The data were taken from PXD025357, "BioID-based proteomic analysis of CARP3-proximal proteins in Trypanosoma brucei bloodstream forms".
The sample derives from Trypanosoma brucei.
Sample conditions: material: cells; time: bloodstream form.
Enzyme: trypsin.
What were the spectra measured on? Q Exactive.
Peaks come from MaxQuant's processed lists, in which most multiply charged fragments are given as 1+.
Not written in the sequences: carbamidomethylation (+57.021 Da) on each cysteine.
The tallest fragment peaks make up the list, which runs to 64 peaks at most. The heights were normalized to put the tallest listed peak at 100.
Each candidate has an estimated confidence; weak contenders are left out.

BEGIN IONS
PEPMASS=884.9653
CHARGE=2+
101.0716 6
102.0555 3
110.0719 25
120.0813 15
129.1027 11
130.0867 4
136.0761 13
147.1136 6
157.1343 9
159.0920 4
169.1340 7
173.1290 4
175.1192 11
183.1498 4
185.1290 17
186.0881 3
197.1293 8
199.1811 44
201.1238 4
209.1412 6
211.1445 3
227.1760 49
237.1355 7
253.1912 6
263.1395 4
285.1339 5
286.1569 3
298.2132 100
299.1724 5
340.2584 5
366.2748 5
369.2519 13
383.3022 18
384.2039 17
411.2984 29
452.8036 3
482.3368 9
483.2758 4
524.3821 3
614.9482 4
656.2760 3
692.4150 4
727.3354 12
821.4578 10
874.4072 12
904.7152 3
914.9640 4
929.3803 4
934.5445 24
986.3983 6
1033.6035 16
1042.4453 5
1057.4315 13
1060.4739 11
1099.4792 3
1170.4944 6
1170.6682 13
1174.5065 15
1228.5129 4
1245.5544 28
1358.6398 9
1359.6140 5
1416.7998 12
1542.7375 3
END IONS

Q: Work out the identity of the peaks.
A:
- 727.3354: y7
- 874.4072: y8 +F
- 1060.4739: y10 +GE
- 1174.5065: y11 +N
- 1245.5544: y12 +A
- 1358.6398: y13 +L
- 227.1760: b2 +LI
- 298.2132: b3 +A
- 411.2984: b4 +L
- 524.3821: b5 +L
- 299.1724: y3-H2O
- 1228.5129: y12-NH3
- 199.1811: a2
- 383.3022: a4
- 157.1343: internal IA-CO
- 185.1290: internal IA
- 186.0881: internal AN
- 285.1339: internal FH
- 369.2519: internal ALLA
- 101.0716: immonium Q
- 102.0555: immonium E
- 110.0719: immonium H
- 120.0813: immonium F

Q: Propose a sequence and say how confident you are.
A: LIALLANGEFHSGEQLG
P(correct): 99%

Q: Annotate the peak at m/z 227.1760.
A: The peak at m/z 227.1760 is the ion b2, which here means the first 2 residues (LI), charge 1+.

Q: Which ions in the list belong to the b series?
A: b2, b3, b4 and b5.